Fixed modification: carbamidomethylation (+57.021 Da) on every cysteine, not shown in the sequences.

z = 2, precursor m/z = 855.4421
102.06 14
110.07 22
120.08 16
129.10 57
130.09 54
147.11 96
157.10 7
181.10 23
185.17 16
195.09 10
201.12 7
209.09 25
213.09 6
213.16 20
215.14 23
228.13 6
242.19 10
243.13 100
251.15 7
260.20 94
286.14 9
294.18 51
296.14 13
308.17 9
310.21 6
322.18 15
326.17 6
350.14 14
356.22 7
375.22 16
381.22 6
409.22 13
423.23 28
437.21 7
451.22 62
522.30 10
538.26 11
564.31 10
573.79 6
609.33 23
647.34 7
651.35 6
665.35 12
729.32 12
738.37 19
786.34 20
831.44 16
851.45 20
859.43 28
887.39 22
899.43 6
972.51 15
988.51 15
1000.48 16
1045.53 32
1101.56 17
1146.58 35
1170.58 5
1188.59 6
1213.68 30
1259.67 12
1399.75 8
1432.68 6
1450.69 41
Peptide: (pyro)-QPLELTGHLESFDIK, 99%
Calculated mass: 1708.8672 Da
Explained intensity: 84%
Backbone bonds with an ion: 13 of 14
Protein: Small ribosomal subunit protein uS9 (rpsI, Q7WFC4)
Position in protein: 50-64
Taxon: Bordetella bronchiseptica
Observed mass: 1708.870 Da
Stretches of unproven order: Q1-P2
What each peak is: 243.13 [int LE]; 147.11 [y1+]; 260.20 [y2+]; 451.22 [b4+]; 129.10 [y1-H2O+]; 130.09 [y1-NH3+]; 294.18 [a3+]; 1450.69 [b13+]; 1146.58 [y10+]; 1045.53 [y9+]; 859.43 [b8+]; 423.23 [a4+]; 209.09 [b2+]; 215.14 [int LT]; 609.33 [y5+]; 181.10 [a2+]; 110.07 [imm. H]; 851.45 [y7+]; 738.37 [y6+]; 1101.56 [b10+]; 375.22 [y3+]; 120.08 [imm. F]; 831.44 [a8+]; 322.18 [b3+]; 972.51 [b9+]; 988.51 [y8+]; 350.14 [int SFD]; 102.06 [imm. E]; 296.14 [int TGH]; 409.22 [int LTGH]; 665.35 [b6+]; 1259.67 [y11+]; 564.31 [b5+]; 522.30 [y4+]; 195.09 [int GH]; 242.19 [y2-H2O+]; 308.17 [int GHL]; 437.21 [int GHLE]; 647.34 [b6-H2O+]; 356.22 [int LEL]; 251.15 [int HL]; 1188.59 [b11+]; 573.79 [y10++]; 1432.68 [b13-H2O+]; 1170.58 [b11-H2O+]

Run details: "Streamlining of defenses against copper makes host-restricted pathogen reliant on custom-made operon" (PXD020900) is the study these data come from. The sample analysed here came from Bordetella bronchiseptica. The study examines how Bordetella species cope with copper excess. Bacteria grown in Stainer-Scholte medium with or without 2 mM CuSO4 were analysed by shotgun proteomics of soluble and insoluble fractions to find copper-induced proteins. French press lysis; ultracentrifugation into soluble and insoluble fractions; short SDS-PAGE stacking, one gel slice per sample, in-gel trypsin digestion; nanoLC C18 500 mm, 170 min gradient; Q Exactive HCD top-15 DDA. Recorded for this sample: material: cells; medium: Stainer-Scholte medium. The sample was digested using trypsin. Instrument | Q Exactive.